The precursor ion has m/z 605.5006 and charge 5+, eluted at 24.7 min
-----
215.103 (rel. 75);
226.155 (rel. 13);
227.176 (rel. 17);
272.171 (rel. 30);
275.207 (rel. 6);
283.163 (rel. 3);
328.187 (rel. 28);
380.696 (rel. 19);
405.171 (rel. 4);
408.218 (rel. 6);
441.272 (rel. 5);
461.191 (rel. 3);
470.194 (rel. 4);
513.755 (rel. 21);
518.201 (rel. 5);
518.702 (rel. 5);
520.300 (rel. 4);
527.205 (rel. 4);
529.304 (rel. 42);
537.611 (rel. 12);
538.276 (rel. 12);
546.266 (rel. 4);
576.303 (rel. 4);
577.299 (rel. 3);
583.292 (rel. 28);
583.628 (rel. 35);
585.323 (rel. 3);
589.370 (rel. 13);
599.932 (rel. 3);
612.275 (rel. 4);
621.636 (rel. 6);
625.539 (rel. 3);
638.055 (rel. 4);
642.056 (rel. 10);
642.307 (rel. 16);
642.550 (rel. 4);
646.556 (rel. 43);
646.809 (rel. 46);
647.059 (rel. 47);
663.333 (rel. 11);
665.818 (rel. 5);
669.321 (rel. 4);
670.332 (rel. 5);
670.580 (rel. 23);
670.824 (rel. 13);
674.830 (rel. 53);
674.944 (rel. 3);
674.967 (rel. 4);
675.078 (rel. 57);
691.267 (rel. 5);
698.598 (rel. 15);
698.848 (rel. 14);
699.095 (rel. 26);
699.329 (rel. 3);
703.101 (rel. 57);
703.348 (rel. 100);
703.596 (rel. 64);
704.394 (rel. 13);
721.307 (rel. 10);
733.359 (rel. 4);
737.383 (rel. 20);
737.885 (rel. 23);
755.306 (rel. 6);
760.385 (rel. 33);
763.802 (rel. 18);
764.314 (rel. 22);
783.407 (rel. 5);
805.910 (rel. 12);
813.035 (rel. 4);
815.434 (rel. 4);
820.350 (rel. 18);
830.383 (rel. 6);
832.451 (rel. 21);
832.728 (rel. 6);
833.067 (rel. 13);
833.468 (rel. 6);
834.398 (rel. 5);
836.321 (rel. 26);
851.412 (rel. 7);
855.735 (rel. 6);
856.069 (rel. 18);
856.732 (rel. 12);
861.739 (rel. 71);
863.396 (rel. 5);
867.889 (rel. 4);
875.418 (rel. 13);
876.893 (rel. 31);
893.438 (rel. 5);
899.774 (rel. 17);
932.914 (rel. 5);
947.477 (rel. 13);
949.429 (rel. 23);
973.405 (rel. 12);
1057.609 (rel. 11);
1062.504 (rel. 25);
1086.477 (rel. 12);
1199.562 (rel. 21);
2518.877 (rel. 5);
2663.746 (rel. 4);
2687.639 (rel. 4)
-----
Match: DVLLSSSSRTDDHHGTEEPKQDTNVKK [99%]
Chemical formula: C124H203N39O49; Calculated mass: 3022.4592 Da; Intensity explained: 28%; Backbone bonds with an ion: 13 of 26; Taxon: Homo sapiens; Precursor neutral mass: 3022.467 Da
Interpreted peaks: 215.103: b2 | 275.207: y2 | 328.187: b3 | 408.218: y7-NH3(2+) | 441.272: b4 | 520.300: y9-H2O(2+) | 529.304: y9(2+) | 537.611: y14(3+) | 583.292: y15(3+) | 583.628: y15(3+) iso1 | 589.370: y5 | 621.636: y16(3+) | 704.394: y6 | 737.383: y13(2+) | 737.885: y13(2+) iso1 | 805.910: y14(2+) | 815.434: y7-NH3 | 832.451: y7 | 832.728: y22(3+) | 833.067: y22(3+) iso1 | 861.739: y23(3+) | 1057.609: y9

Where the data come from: Organism(s): Homo sapiens. Sample details: strain: U2OS; extract: His10-SUMO-2 conjugate purification (denaturing). The peptides come from proteins digested with trypsin. Spectra were acquired by HCD fragmentation.